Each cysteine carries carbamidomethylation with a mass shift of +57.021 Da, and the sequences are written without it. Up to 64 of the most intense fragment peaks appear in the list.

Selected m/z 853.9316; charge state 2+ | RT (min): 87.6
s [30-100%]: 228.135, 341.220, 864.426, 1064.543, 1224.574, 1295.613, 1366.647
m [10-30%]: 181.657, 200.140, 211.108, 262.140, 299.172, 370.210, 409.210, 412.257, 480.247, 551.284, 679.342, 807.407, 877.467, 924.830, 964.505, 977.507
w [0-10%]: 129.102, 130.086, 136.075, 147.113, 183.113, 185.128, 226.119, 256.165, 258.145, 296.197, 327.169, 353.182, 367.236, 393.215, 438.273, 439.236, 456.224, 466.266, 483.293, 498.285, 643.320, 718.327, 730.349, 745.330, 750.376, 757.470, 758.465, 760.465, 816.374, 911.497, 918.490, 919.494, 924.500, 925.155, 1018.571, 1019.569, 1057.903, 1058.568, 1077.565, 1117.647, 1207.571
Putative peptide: LNIAACSLGGAQAAFDK, almost certain
PTMs: only the fixed ones
Calculated mass: 1705.8458 Da
Backbone bonds with an ion: 15 of 16
Organism: Mycobacterium tuberculosis
Matched peaks:
147.11,y1 +K
262.14,y2 +D
409.21,y3 +F
480.25,y4 +A
551.28,y5 +A
679.34,y6 +Q
750.38,y7 +A
807.41,y8 +G
864.43,y9 +G
977.51,y10 +L
1064.54,y11 +S
1224.57,y12 +C
1295.61,y13 +A
1366.65,y14 +A
228.14,b2 +LN
341.22,b3 +I
412.26,b4 +A
483.29,b5 +A
643.32,b6 +C
730.35,b7 +S
129.10,y1-H2O
130.09,y1-NH3
211.11,b2-NH3
466.27,b5-NH3
200.14,a2
185.13,IA internal
256.17,IAA internal
258.15,SLG internal
299.17,NIA internal
370.21,NIAA internal

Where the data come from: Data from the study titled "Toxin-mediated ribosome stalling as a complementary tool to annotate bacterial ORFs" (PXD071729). The sample material stems from Mycobacterium tuberculosis H37Rv. Proteins were proteolysed with trypsin. The experiment used Orbitrap Eclipse as its mass spectrometer.